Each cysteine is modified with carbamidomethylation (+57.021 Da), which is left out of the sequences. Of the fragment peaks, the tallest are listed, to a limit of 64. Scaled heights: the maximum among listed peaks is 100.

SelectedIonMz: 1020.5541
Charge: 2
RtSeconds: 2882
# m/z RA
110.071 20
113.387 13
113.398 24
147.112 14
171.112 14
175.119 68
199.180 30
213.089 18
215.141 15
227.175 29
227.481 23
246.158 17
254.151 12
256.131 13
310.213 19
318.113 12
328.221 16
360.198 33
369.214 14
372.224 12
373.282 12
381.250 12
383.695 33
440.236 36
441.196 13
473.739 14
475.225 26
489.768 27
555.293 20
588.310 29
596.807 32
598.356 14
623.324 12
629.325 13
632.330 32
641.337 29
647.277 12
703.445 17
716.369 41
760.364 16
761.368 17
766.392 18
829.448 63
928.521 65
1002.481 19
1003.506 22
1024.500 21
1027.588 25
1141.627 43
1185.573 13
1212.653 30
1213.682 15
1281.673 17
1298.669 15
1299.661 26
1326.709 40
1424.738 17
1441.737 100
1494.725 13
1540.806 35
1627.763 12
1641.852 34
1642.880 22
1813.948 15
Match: ILTATVDNANVVLQIDNAR
Match probability: 99%
Alternatives: none
Modifications: none
Cleavages seen: 16 of 18
Protein match: Keratin, type I cytoskeletal 14 (KRT14, F1MC11)
Protein positions: 220-238
Organism: Bos taurus
Observed mass: 2039.094 Da
Stretches of unproven order: N8-A9
What each peak is: 175.119 -> y1 | 199.180 -> a2 | 227.175 -> b2 | 246.158 -> y2 | 310.213 -> b3-18 | 328.221 -> b3 | 360.198 -> y3 | 381.250 -> b4-18 | 475.225 -> y4 | 588.310 -> y5 | 716.369 -> y6 | 829.448 -> y7 | 928.521 -> y8 | 1027.588 -> y9 | 1141.627 -> y10 | 1326.709 -> y12 | 1441.737 -> y13 | 1540.806 -> y14 | 1641.852 -> y15 | 1813.948 -> y17

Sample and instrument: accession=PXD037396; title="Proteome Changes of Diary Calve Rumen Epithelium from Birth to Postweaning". The origin of the sample is Bos taurus. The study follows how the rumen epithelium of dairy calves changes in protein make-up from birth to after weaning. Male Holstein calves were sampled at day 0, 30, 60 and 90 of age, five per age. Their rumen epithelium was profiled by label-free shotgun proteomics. Experimental condition: strain: Holstein; material: rumen epithelium. Proteins were subjected to digestion with trypsin. MS instrument: Q Exactive HF | fragmentation: HCD.